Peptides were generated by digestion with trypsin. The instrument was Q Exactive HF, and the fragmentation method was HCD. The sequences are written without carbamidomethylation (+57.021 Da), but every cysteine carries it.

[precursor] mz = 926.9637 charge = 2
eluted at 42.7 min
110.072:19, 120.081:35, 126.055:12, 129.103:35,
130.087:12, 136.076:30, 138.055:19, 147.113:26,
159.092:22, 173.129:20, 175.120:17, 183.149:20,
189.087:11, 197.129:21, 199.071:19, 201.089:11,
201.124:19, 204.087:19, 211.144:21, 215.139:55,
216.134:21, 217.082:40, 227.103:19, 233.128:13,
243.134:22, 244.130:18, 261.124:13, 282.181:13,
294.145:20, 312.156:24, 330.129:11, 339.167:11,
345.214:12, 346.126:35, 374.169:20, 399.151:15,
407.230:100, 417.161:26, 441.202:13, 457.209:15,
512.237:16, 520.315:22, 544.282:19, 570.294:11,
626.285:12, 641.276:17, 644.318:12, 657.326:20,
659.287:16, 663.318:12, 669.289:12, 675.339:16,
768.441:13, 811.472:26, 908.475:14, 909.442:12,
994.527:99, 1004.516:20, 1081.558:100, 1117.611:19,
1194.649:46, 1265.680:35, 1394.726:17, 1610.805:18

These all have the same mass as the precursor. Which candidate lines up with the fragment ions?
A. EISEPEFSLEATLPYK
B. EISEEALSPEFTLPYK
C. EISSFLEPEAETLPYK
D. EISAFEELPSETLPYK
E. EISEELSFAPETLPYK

B

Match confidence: high, 99%
Peak assignments: {"120.081": "imm. F", "129.103": "y1-H2O", "130.087": "y1-NH3", "136.076": "imm. Y", "147.113": "y1", "173.129": "internal-IS-CO", "183.149": "internal-LP-CO", "189.087": "internal-SE-CO", "199.071": "internal-SE-H2O", "201.089": "internal-EA", "201.124": "internal-IS", "211.144": "internal-LP", "215.139": "a2", "217.082": "internal-SE", "227.103": "internal-PE", "233.128": "internal-PY-CO", "243.134": "b2", "261.124": "internal-PY", "312.156": "b3-H2O", "330.129": "internal-EEA", "346.126": "internal-SEE", "374.169": "internal-PEF", "407.230": "y3", "417.161": "internal-SEEA", "441.202": "b4-H2O", "520.315": "y4", "641.276": "b6-H2O", "659.287": "b6", "994.527": "y8", "1081.558": "y9", "1194.649": "y10", "1265.680": "y11", "1394.726": "y12", "1610.805": "y14"}